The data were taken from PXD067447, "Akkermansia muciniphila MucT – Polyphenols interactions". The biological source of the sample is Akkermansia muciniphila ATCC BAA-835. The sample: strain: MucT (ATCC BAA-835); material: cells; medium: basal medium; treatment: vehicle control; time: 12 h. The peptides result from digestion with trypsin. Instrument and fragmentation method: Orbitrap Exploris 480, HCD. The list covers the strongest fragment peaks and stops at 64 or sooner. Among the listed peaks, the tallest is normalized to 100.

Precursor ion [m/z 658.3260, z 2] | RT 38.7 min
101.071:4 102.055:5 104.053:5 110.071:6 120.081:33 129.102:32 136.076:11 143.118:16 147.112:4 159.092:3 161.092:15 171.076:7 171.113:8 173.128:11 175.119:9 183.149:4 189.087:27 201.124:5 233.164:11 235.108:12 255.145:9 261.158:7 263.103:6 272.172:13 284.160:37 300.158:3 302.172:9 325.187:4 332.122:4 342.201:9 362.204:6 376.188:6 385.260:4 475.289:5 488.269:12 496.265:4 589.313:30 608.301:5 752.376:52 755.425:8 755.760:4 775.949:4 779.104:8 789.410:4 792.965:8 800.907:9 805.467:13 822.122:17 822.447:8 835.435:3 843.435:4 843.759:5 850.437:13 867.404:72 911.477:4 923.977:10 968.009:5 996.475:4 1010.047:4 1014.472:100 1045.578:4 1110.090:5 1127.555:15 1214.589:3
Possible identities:
#1 TSIFDYTCLPR | 99%
Intensity explained: 66%
Cleavages seen: 10 of 10
Protein match: Alpha amylase catalytic region (Amuc_1637, B2UM13)
Residues: 405-415
Stretches of unproven order: none
Peaks accounted for:
101.071 4 n/a
102.055 5 n/a
104.053 5 n/a
110.071 6 n/a
120.081 33 immonium F
129.102 32 n/a
136.076 11 immonium Y
143.118 16 n/a
147.112 4 n/a
159.092 3 n/a
161.092 15 a2+
171.076 7 b2-H2O+
171.113 8 n/a
173.128 11 internal-SI-CO
175.119 9 y1+
183.149 4 n/a
189.087 27 b2+
201.124 5 internal-SI
233.164 11 internal-IF-CO
235.108 12 internal-FD-CO
255.145 9 y2-NH3+
261.158 7 internal-IF
263.103 6 internal-FD
272.172 13 y2+
284.160 37 b3-H2O+
300.158 3 n/a
302.172 9 b3+
325.187 4 n/a
332.122 4 n/a
342.201 9 n/a
362.204 6 n/a
376.188 6 internal-IFD
385.260 4 y3+
475.289 5 n/a
488.269 12 y4+
496.265 4 n/a
589.313 30 y5+
608.301 5 n/a
752.376 52 y6+
755.425 8 n/a
755.760 4 n/a
775.949 4 n/a
779.104 8 n/a
789.410 4 n/a
792.965 8 n/a
800.907 9 n/a
805.467 13 n/a
822.122 17 n/a
822.447 8 n/a
835.435 3 n/a
843.435 4 n/a
843.759 5 n/a
850.437 13 n/a
867.404 72 y7+
911.477 4 n/a
923.977 10 n/a
968.009 5 n/a
996.475 4 n/a
1010.047 4 n/a
1014.472 100 y8+
1045.578 4 n/a
1110.090 5 n/a
1127.555 15 y9+
1214.589 3 y10+